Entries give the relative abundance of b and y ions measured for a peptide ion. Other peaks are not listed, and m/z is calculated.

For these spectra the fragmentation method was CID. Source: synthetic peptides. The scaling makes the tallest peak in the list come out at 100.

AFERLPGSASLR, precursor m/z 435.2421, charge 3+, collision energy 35
175.119 1 y(1)
188.121 1 y(3)++
219.113 11 b(2)
223.640 1 y(4)++
252.632 1 b(4)++
267.156 1 y(5)++
288.203 1 y(2)
309.174 4 b(5)++
344.193 13 y(7)++
348.155 1 b(3)
357.700 5 b(6)++
375.235 5 y(3)
386.211 4 b(7)++
400.735 1 y(8)++
446.272 3 y(4)
465.246 4 b(9)++
478.785 8 y(9)++
504.257 1 b(4)
508.762 1 b(10)++
533.304 2 y(5)
543.307 100 y(10)++
565.304 1 b(11)++
590.326 3 y(6)
616.841 3 y(11)++
617.341 12 b(5)
687.378 2 y(7)
714.393 1 b(6)
771.415 1 b(7)
800.462 1 y(8)
858.447 1 b(8)
929.484 1 b(9)
956.564 1 y(9)
1016.516 1 b(10)

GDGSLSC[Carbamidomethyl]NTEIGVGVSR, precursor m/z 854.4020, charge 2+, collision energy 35
262.151 6 y(2)
317.109 2 b(4)
361.219 4 y(3)
418.241 61 y(4)
430.193 5 b(5)
459.256 1 y(9)++
516.278 1 y(10)++
517.225 14 b(6)
517.309 14 y(5)
574.331 100 y(6)
596.293 1 y(11)++
639.809 1 y(12)++
677.256 4 b(7)
687.415 47 y(7)
696.351 4 y(13)++
768.378 11 y(15)++
791.299 4 b(8)
816.457 19 y(8)
825.891 3 y(16)++
892.346 3 b(9)
917.505 14 y(9)
1021.389 9 b(10)
1031.548 20 y(10)
1134.473 27 b(11)
1191.495 31 b(12)
1191.579 31 y(11)
1278.611 43 y(12)
1290.563 26 b(13)
1347.584 3 b(14)
1391.695 5 y(13)
1446.653 12 b(15)
1478.727 1 y(14)
1533.685 3 b(16)
1535.748 1 y(15)

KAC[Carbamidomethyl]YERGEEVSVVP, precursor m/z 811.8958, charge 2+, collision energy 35
314.207 1 y(3)
360.170 1 b(3)
401.239 1 y(4)
433.203 1 b(7)++
486.261 1 y(9)++
497.724 1 b(8)++
500.308 1 y(5)
523.233 1 b(4)
562.245 1 b(9)++
611.780 3 b(10)++
629.350 1 y(6)
632.314 1 y(11)++
652.276 1 b(5)
655.296 3 b(11)++
704.830 30 b(12)++
712.330 1 y(12)++
754.364 100 b(13)++
758.393 2 y(7)
865.398 1 b(7)
971.516 1 y(9)
994.441 1 b(8)
1100.558 1 y(10)
1123.484 1 b(9)
1222.552 1 b(10)
1263.622 1 y(11)
1309.584 1 b(11)
1408.653 1 b(12)
1423.652 1 y(12)
1494.689 1 y(13)
1507.721 1 b(13)

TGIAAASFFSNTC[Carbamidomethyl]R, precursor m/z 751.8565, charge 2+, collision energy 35
272.160 5 b(3)
335.150 7 y(2)
343.198 5 b(4)
414.235 10 b(5)
436.197 12 y(3)
466.208 3 y(7)++
485.272 14 b(6)
509.724 5 y(8)++
545.243 1 y(9)++
550.240 26 y(4)
572.304 6 b(7)
580.761 1 y(10)++
616.280 3 y(11)++
637.272 53 y(5)
672.822 5 y(12)++
701.333 21 y(13)++
719.372 14 b(8)
784.341 68 y(6)
866.441 17 b(9)
931.409 45 y(7)
953.473 9 b(10)
1018.441 100 y(8)
1067.516 5 b(11)
1089.478 46 y(9)
1160.515 23 y(10)
1168.563 6 b(12)
1231.552 12 y(11)
1328.594 2 b(13)
1344.636 1 y(12)

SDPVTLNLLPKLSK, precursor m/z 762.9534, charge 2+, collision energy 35
234.145 2 y(2)
300.119 2 b(3)
347.229 8 y(3)
399.187 2 b(4)
475.324 2 y(4)
500.235 5 b(5)
513.340 2 y(9)++
563.863 9 y(10)++
572.377 26 y(5)
613.319 7 b(6)
613.398 7 y(11)++
646.385 5 b(12)++
661.924 100 y(12)++
685.461 15 y(6)
719.437 10 y(13)++
727.362 22 b(7)
798.545 7 y(7)
840.446 8 b(8)
912.588 20 y(8)
953.530 10 b(9)
1025.672 11 y(9)
1050.583 1 b(10)
1126.719 12 y(10)
1178.678 18 b(11)
1225.788 3 y(11)
1291.762 2 b(12)
1322.841 1 y(12)
1378.794 8 b(13)

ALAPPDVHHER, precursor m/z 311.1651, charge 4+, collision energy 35
175.119 1 y(1)
185.128 13 b(2)
193.431 1 y(4)+++
221.114 1 y(3)++
226.454 6 y(5)+++
256.166 2 b(3)
264.796 1 y(6)+++
289.643 2 y(4)++
297.147 1 y(7)+++
304.162 1 y(2)
313.500 1 b(9)+++
329.498 24 y(8)+++
339.178 11 y(5)++
353.177 100 y(9)+++
353.218 100 b(4)
356.514 1 b(10)+++
390.872 3 y(10)+++
396.691 15 y(6)++
441.220 1 y(3)
445.217 43 y(7)++
450.271 1 b(5)
493.744 5 y(8)++
529.262 1 y(9)++
534.267 1 b(10)++
565.298 1 b(6)
578.279 1 y(4)
677.348 1 y(5)